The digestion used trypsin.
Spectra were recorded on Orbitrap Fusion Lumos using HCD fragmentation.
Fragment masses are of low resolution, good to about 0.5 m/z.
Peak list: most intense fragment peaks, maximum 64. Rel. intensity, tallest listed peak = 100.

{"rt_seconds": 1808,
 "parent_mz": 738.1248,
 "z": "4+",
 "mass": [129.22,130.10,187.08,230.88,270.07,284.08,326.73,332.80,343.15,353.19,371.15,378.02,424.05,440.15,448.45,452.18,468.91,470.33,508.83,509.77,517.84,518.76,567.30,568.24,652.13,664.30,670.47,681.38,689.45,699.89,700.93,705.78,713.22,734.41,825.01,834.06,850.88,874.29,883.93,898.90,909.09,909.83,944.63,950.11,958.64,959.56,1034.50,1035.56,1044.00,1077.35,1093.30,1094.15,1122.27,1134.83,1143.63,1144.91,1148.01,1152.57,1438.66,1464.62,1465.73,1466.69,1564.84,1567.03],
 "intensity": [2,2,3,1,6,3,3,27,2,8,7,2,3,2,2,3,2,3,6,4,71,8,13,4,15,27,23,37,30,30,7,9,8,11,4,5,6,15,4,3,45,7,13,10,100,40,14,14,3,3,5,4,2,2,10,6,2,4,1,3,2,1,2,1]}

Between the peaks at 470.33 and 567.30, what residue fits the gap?
The gap amounts to 96.97; the matching residue is proline (P) at residue mass 97.05.

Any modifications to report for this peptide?
No, there is none to report.

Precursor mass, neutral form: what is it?
A neutral mass of 2948.470 Da follows from (m/z − 1.00728) × 4.

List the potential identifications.
TNHVSKEEAGVPRGEGPAVPGDTPPPTPR
Estimated probability: 0.99

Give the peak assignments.
958.64 = b19++, 517.84 = y10++, 909.09 = b18++, 332.80 = y6++, 664.30 = y6, 652.13 = y20+++, 1034.50 = y10, 944.63 = y28-NH3+++ or y28-H2O+++, 567.30 = y5, 1143.63 = b23++, 353.19 = b3, 850.88 = y17++, 270.07 = b5++, 1093.30 = b22++, 1152.57 = b11, 568.24 = y5 13C, 825.01 = b16++, 284.08 = y5++, 470.33 = y4, 187.08 = y3++

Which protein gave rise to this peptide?
Liprin-alpha-3 (Ppfia3, P60469), residues 692 to 720.

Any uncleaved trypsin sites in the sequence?
2 found, after K6 and R13.

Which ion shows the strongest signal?
The peak at m/z 958.64 belongs to b19++, i.e. the first 19 residues (TNHVSKEEAGVPRGEGPAV), charge 2+.

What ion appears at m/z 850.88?
The identity of the m/z 850.88 peak is y17++: the last 17 residues (RGEGPAVPGDTPPPTPR), charge 2+.